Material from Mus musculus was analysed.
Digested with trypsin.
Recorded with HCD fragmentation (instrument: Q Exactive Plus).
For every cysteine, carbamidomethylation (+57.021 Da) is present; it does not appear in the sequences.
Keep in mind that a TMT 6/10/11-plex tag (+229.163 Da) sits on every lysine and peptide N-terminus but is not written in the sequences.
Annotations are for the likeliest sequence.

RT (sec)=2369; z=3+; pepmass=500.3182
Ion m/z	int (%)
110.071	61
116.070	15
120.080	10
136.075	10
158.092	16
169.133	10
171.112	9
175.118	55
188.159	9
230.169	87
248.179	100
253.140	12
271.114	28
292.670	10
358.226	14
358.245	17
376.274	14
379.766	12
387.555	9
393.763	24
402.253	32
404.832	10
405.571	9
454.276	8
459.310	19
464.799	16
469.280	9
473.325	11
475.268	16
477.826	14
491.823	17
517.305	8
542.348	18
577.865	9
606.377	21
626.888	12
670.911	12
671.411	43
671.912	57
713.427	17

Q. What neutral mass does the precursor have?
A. It comes to 1497.933 Da, via (m/z − 1.00728) × 3.

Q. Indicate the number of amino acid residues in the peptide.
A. Residue count: 10.

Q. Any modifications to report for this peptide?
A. No, none.

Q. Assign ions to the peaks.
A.
175.118 → y1 +R
517.305 → y5
713.427 → y7 +PV
358.226 → b1 +Q
358.245 → b2(2+) +K
393.763 → b3(2+) +A
491.823 → b5(2+) +PV
542.348 → b6(2+) +T
577.865 → b7(2+) +A
606.377 → b8(2+) +G
158.092 → y1-17
230.169 → cleaved tag

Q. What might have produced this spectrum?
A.
* QKAPVTAGLR 99%

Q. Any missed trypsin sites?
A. The count is 1, after K2.

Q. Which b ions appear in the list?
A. b1, b2, b3, b5, b6, b7 and b8.

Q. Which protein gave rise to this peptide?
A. Tyrosine-protein kinase ITK/TSK (Itk, Q03526), residues 348 to 357.

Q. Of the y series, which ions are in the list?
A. y1, y5 and y7.